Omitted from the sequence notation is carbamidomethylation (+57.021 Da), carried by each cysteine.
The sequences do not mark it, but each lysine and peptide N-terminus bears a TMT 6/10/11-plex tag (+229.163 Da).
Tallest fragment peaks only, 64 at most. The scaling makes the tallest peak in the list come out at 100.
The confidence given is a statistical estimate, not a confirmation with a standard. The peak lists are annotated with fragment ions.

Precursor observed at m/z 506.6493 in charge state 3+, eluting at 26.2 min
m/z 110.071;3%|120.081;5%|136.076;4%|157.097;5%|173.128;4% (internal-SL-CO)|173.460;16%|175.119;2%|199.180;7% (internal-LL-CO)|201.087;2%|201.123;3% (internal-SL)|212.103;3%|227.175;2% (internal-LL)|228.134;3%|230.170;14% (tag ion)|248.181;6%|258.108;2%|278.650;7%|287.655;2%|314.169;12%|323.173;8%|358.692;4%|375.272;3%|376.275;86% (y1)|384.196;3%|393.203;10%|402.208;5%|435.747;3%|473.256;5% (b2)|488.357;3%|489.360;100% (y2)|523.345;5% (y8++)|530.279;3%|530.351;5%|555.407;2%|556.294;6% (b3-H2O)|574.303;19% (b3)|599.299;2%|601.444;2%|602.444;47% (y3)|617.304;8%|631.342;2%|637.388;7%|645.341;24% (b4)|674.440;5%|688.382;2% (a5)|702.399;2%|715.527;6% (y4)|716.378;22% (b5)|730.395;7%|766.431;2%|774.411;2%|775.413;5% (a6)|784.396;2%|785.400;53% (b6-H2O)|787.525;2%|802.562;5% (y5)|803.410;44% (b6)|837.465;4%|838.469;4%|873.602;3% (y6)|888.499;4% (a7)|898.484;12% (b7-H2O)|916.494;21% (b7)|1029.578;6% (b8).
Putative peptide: DQTAASLLIK
Posterior probability: 99%
Chemical formula: C62[13C]8H122N14[15N]2O20
Precursor error: +2.0 ppm
Explained intensity: 74%
Bonds covered: 8 of 9
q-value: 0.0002
Source protein: Cilia- and flagella-associated protein 69 (CFAP69, A5D8W1)
Location: 654-663
Protein's organism: Homo sapiens

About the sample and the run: Species of origin: Homo sapiens. Conditions of this sample: material: sperm from semen; clinical group: normal. The peptides result from digestion with trypsin. The measurements used Orbitrap Fusion as the mass spectrometer and HCD for fragmentation.